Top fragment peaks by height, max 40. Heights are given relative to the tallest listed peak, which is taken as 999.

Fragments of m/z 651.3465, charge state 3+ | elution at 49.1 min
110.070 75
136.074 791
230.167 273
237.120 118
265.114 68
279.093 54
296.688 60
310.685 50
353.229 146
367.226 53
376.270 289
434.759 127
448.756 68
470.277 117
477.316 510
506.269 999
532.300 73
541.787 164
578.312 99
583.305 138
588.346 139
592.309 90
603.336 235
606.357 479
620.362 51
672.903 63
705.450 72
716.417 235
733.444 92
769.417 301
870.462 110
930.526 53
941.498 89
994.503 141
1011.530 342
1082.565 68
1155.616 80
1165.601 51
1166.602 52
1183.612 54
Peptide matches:
1) (tmt)-RYALYDATYETK(tmt) (secure, 99%)
Modifications: a TMT 6/10/11-plex tag on the N-terminus and a TMT 6/10/11-plex tag on K12
Elemental formula: C84[13C]8H140N18[15N]2O26
Precursor error: -14.3 ppm
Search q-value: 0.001
Cleavage: one end was not made by the enzyme
Annotated peaks: 136.074 -> imm. Y | 230.167 -> intact tag | 237.120 -> int(TY-CO) | 265.114 -> int(TY) | 279.093 -> int(YD) | 310.685 -> b3++ | 367.226 -> b4++ | 376.270 -> y1 | 448.756 -> b5++ | 477.316 -> y2 | 506.269 -> b6++ | 532.300 -> b2-NH3 | 541.787 -> b7++ | 583.305 -> b8-H2O++ | 588.346 -> y3-H2O | 592.309 -> b8++ | 603.336 -> b3-NH3 | 606.357 -> y3 | 620.362 -> b3 | 705.450 -> a4 | 716.417 -> b4-NH3 | 733.444 -> b4 | 769.417 -> y4 | 870.462 -> y5 | 941.498 -> y6 | 994.503 -> b6-NH3 | 1011.530 -> b6 | 1082.565 -> b7 | 1155.616 -> a8 | 1165.601 -> b8-H2O | 1166.602 -> b8-H2O M+1 | 1183.612 -> b8

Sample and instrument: organism=Mus musculus. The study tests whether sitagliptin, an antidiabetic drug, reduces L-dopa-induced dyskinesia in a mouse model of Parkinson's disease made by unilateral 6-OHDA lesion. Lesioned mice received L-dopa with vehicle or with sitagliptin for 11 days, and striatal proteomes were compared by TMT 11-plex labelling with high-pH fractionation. The enzyme used for digestion was trypsin. Instrument = Orbitrap Exploris 240; fragmentation = HCD.